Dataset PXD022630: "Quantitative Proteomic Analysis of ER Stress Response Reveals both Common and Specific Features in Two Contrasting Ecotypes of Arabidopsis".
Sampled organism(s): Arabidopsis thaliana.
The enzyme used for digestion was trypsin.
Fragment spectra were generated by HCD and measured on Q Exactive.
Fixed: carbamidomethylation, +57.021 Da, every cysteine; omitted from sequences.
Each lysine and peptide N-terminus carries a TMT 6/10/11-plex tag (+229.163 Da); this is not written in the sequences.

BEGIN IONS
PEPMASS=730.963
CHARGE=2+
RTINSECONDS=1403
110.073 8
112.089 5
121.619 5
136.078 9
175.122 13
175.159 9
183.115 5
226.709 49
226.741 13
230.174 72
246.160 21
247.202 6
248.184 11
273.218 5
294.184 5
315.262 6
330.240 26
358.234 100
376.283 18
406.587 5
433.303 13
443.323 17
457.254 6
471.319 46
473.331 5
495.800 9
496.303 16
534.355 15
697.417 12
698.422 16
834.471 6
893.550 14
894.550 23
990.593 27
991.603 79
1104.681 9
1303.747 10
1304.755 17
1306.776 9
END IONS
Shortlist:
* QLPPVYTGK (confidence 99%)
Monoisotopic mass: 1459.8804 Da
Order not shown by the fragments: P4-V5
Annotated peaks: 358.234 [b1]; 230.174 [intact tag]; 471.319 [b2]; 990.593 [y7]; 330.240 [a1]; 376.283 [y1]; 443.323 [a2]; 534.355 [y3]; 893.550 [y6]; 433.303 [y2]; 697.417 [y4]; 136.078 [imm. Y]; 495.800 [y7++]; 457.254 [internal PPVY]; 294.184 [internal PPV]